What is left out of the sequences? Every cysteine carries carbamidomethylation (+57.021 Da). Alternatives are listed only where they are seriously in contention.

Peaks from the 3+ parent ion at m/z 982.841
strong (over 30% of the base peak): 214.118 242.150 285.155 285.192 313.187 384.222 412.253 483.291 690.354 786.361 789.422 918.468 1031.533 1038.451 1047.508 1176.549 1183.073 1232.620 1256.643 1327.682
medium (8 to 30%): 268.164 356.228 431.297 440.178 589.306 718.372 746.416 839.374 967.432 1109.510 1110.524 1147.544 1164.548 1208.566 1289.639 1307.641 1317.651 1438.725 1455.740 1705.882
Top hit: AAAVAVVAGDEWTHLQAPQPGMWEGKVK
Match probability: 90%
Theoretical neutral mass: 2945.4858 Da
Bonds covered: 13 of 27
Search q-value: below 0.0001
Measured neutral mass: 2945.501 Da
Interpreted peaks:
* 431.297 = y4
* 746.416 = y6 +WE
* 1031.533 = y9 +PGM
* 1256.643 = y11 +PQ
* 1327.682 = y12 +A
* 1455.740 = y13 +Q
* 1705.882 = y15 +HL
* 1147.544 = y20²⁺
* 1183.073 = y21²⁺ +A
* 1317.651 = y24²⁺ +AVV
* 214.118 = b3 +AAA
* 313.187 = b4 +V
* 384.222 = b5 +A
* 483.291 = b6 +V
* 1438.725 = y13-NH3
* 1110.524 = y19-NH3²⁺
* 285.192 = a4
* 356.228 = a5
* 242.150 = int LQ

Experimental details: Species: Dreissena polymorpha. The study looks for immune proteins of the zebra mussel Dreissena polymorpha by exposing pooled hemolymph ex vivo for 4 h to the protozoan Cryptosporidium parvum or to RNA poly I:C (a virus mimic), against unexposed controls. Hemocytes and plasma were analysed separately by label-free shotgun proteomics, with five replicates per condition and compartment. enzyme=trypsin. Mass spectrometer: Q Exactive HF.